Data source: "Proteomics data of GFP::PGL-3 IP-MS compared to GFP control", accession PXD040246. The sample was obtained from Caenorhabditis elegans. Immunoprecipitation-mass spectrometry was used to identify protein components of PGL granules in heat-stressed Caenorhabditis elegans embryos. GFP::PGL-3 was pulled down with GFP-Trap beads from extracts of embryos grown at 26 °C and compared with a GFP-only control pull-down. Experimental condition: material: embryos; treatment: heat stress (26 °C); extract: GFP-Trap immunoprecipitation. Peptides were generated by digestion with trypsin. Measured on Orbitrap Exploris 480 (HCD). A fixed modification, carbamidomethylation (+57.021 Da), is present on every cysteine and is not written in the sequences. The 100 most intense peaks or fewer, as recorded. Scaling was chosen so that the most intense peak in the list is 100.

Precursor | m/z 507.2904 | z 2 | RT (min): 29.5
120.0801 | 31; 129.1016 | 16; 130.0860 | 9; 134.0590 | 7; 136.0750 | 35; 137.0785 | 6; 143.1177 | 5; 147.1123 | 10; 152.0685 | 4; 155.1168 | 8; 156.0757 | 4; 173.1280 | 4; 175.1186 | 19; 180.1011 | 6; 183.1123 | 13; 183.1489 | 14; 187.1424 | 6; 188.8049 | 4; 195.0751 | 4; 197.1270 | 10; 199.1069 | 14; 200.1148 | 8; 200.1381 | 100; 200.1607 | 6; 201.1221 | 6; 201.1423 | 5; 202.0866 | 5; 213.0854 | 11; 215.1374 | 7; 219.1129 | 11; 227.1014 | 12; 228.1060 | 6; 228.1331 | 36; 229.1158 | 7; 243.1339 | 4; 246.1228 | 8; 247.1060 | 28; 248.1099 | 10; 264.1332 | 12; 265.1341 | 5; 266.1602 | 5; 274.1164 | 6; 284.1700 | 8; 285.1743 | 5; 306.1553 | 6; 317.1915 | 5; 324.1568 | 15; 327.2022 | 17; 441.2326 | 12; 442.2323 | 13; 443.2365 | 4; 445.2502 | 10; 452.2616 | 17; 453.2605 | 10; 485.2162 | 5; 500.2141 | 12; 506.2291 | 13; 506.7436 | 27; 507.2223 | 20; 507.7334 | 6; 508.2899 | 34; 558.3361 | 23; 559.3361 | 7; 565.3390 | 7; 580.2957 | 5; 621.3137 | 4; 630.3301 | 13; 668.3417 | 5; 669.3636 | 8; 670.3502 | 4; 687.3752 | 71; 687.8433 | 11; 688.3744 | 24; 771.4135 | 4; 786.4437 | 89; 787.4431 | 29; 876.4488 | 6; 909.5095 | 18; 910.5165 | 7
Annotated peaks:
mz,ion
175.1186,y(1)
317.1915,y(3)
445.2502,y(4)
558.3361,y(5)
687.3752,y(6)
786.4437,y(7)
228.1331,b(2)
327.2022,b(3)
669.3636,y(6)-H2O
670.3502,y(6)-NH3
200.1381,a(2)
201.1221,int VE-CO
215.1374,int EL-CO
229.1158,int VE
243.1339,int EL
201.1423,a(2) iso1
559.3361,y(5) iso1
688.3744,y(6) iso1
787.4431,y(7) iso1
Peptide call: NLVELQAAR
Reliability: firm
PTMs: none
Molecular formula: C43H76N14O14
Precursor error: -0.3 ppm
Share of listed intensity explained: 43%
Bonds covered: 6 of 8
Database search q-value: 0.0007
Organism: Caenorhabditis elegans
Order taken from the database: N1-L2